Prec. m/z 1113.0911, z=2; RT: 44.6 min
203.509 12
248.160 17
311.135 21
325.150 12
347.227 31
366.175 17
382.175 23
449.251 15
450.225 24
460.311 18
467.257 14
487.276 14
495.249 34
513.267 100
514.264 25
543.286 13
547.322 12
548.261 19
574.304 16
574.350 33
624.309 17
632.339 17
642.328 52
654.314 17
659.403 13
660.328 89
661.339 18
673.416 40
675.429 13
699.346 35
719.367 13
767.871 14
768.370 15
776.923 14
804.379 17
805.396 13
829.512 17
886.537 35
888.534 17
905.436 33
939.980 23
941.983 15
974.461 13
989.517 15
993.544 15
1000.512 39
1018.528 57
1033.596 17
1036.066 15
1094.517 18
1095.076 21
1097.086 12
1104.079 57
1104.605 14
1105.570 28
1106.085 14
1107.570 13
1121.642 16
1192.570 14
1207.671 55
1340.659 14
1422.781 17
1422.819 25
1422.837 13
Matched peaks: 248.160 y2, 347.227 y3, 460.311 y4, 574.350 y5, 673.416 y6, 829.512 y8, 886.537 y9, 1033.596 y10, 1207.671 y12, 1036.066 y21^2, 513.267 b6, 660.328 b7, 804.379 b9, 905.436 b10, 1018.528 b11, 1105.570 b12, 1192.570 b13, 382.175 b5-18, 495.249 b6-18, 642.328 b7-18, 699.346 b8-18, 1000.512 b11-18, 632.339 a7, 1104.079 p-18^2
Putative peptide: GPSGTLFGSTISSFGGVVNLVTK
Estimated confidence: very likely, 90%
Other possibilities: PGSGTLFGSTISSFGGVVNLVTK [long shot, 5%]
The order of two neighbouring residues is in doubt.
Elemental formula: C100H161N25O32
Intensity explained: 58%
Precursor neutral mass: 2224.168 Da
Residues whose order the peaks leave open: G1-P2, S3-L6, G8-S9, G16-V17, T22-K23

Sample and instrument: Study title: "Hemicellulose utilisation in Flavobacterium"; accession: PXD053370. Sampled organism(s): Flavobacterium sp. F52. Enzymatic digestion was performed using trypsin. Tandem mass spectra were obtained on Orbitrap Fusion.